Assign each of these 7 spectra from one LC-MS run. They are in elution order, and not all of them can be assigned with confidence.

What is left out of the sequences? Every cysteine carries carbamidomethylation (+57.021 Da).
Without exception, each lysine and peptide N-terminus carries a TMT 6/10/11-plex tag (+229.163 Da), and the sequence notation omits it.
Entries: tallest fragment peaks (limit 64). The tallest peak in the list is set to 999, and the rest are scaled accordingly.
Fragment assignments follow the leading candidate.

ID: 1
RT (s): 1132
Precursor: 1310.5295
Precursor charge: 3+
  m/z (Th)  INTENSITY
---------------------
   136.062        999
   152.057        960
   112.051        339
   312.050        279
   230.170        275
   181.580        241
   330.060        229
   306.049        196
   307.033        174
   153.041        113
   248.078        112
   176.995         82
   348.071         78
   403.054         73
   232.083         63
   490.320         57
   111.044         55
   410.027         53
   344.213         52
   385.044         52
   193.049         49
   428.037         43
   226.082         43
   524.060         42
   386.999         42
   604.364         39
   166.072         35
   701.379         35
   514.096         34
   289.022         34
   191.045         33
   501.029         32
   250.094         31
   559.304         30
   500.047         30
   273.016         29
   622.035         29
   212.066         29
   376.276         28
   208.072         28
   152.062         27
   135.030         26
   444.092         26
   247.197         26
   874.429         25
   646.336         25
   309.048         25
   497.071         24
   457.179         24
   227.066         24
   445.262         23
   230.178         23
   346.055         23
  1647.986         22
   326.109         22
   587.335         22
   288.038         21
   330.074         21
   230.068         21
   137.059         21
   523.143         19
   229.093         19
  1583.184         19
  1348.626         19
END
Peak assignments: none
Ranking: unidentified
Precursor neutral mass: 3928.567 Da

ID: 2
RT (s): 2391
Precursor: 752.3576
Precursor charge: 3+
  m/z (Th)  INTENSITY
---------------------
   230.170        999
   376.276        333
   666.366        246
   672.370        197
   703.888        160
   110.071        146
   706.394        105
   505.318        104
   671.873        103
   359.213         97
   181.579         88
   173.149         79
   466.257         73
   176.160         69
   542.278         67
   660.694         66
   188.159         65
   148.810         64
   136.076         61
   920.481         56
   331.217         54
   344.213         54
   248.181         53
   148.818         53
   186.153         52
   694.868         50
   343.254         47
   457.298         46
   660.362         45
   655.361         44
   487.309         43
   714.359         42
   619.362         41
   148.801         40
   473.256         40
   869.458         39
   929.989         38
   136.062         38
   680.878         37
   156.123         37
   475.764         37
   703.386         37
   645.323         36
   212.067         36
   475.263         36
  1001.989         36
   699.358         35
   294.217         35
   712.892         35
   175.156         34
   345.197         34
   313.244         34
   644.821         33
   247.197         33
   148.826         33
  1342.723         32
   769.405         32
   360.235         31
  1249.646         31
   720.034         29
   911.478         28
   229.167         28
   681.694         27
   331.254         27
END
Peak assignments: none
Ranking: no confident match
Precursor neutral mass: 2254.051 Da

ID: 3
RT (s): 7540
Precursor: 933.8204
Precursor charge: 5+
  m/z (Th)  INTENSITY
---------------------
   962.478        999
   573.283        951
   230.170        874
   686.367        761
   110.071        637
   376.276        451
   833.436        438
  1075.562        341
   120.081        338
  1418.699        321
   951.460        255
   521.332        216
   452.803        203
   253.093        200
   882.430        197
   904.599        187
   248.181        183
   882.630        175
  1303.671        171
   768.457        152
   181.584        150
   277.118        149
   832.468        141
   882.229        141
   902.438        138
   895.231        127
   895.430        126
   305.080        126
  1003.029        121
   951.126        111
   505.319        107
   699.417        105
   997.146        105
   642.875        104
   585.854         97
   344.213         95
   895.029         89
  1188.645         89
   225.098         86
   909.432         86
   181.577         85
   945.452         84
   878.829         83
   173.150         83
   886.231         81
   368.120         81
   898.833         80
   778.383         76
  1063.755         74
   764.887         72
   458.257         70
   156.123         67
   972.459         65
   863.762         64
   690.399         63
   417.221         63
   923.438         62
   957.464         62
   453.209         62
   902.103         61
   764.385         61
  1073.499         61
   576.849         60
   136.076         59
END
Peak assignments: none
Ranking: unassigned
Precursor neutral mass: 4664.066 Da

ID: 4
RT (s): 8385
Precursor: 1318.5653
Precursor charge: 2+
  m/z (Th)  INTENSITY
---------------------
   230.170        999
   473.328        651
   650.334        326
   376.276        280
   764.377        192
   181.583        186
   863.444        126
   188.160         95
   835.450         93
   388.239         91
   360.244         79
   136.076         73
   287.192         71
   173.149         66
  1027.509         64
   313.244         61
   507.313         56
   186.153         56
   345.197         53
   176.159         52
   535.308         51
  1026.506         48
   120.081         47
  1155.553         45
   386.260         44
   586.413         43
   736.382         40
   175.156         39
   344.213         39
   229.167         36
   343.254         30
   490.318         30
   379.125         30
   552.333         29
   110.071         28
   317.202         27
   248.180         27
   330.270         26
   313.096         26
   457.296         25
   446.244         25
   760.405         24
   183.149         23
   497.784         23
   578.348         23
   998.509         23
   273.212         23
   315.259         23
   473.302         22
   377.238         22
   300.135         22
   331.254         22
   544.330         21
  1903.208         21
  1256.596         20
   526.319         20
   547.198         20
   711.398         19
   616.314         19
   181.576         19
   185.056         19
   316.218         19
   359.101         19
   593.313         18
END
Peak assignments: none
Ranking: unknown
Precursor neutral mass: 2635.116 Da

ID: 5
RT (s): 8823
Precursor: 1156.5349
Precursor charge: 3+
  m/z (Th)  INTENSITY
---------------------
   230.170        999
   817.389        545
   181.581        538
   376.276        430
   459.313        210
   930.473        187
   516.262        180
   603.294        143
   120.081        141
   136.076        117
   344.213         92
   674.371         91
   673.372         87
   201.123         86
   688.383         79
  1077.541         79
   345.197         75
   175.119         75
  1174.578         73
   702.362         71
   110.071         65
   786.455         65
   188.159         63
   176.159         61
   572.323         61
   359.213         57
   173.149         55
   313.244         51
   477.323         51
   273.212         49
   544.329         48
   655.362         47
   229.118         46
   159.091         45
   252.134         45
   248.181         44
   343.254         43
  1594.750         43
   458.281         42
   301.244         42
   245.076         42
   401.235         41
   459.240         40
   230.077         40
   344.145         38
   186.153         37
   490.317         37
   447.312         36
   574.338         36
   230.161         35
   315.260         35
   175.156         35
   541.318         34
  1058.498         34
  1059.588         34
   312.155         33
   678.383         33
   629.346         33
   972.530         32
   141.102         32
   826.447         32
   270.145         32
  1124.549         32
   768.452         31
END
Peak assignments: none
Ranking: no reliable match
Precursor neutral mass: 3466.583 Da

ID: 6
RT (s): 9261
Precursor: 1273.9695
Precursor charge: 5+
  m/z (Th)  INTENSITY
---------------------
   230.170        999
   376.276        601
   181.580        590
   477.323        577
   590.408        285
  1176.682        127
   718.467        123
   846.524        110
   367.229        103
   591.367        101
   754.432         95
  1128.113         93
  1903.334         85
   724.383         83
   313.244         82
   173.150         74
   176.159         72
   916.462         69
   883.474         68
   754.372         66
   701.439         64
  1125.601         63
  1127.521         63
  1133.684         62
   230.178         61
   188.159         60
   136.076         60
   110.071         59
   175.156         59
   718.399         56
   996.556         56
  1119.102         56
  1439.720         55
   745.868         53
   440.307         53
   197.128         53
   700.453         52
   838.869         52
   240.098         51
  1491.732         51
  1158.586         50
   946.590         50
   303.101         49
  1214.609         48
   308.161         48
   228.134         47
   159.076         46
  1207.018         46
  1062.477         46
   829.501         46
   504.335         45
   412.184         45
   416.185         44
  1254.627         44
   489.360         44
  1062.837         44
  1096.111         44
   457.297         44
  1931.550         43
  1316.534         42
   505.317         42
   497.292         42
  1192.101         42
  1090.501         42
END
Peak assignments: none
Ranking: unassigned
Precursor neutral mass: 6364.811 Da

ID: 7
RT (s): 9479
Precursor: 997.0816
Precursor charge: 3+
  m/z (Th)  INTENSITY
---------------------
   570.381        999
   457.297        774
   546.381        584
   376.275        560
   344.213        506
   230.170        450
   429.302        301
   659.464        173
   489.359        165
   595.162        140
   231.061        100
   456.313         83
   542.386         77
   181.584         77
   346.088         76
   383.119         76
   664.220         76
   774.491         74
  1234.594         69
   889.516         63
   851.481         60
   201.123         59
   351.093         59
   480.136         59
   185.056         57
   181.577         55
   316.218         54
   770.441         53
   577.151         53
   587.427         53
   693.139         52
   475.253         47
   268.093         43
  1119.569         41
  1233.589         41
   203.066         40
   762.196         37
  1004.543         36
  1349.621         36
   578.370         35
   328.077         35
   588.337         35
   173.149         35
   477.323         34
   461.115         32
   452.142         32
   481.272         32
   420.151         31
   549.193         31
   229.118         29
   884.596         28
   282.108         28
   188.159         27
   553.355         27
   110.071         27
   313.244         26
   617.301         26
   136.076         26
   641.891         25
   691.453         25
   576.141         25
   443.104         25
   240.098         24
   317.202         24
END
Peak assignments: none
Ranking: no peptide assigned
Precursor neutral mass: 2988.223 Da

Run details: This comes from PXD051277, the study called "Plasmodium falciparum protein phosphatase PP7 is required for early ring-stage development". Organism: Plasmodium falciparum 3D7. Sample details: strain: 3D7 DiCre PP7-HA:loxP; material: schizonts (saponin-lysed parasite pellet); medium: RPMI 1640 with Albumax II in human erythrocytes; extract: SMOAC phosphopeptide enrichment, basic reversed-phase fractionation; tmt channels: vehicle (DMSO) vs rapamycin-induced PP7 disruption, 5 each; fraction: fraction 4. Digestion protease: trypsin. Measured on Orbitrap Eclipse (HCD).